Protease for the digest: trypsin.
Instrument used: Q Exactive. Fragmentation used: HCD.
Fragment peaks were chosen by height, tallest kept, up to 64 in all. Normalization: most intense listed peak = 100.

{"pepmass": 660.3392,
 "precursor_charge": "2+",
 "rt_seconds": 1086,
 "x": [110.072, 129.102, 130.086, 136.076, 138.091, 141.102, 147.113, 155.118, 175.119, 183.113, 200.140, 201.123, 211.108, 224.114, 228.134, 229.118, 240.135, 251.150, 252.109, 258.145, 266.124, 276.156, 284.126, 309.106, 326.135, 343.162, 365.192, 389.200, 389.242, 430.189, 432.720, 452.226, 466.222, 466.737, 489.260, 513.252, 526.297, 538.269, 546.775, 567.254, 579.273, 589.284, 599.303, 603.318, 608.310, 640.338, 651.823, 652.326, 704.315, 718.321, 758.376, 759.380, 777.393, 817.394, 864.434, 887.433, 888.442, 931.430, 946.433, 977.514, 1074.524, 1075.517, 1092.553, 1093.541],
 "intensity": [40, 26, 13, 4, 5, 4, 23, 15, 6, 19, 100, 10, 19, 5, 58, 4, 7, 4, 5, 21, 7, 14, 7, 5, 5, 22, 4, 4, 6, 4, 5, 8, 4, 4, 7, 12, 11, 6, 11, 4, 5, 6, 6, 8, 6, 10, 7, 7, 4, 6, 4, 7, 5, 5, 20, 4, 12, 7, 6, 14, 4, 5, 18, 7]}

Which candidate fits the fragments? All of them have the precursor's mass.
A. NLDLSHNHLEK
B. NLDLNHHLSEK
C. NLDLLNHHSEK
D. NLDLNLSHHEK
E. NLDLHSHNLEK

NLDLSHNHLEK, option A. Count of matched b and y ions: 18 for A, 11 for B, 11 for C, 11 for D and 16 for E.

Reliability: high, 99%
Fragment ions: y1 (147.113), y2 (276.156), y3 (389.242), y4 (526.297), y5 (640.338), y6 (777.393), y6^2 (389.200), y7 (864.434), y7^2 (432.720), y8 (977.514), y8^2 (489.260), y9 (1092.553), y9^2 (546.775), y10^2 (603.318), b2 (228.134), b3 (343.162), b8 (931.430), b8^2 (466.222), y1-18 (129.102), y1-17 (130.086), y2-18 (258.145), y6-18 (759.380), y9-18 (1074.524), y9-17 (1075.517), y9-17^2 (538.269), b2-17 (211.108), b3-17 (326.135), a2 (200.140), precursor-17^2 (651.823), int LS-18 (183.113), int LS (201.123), int HN-28 (224.114), int LD (229.118), int HL (251.150), int HN (252.109), int NHL (365.192), int LSHN (452.226), imm. H (110.072), precursor-17^2+i (652.326)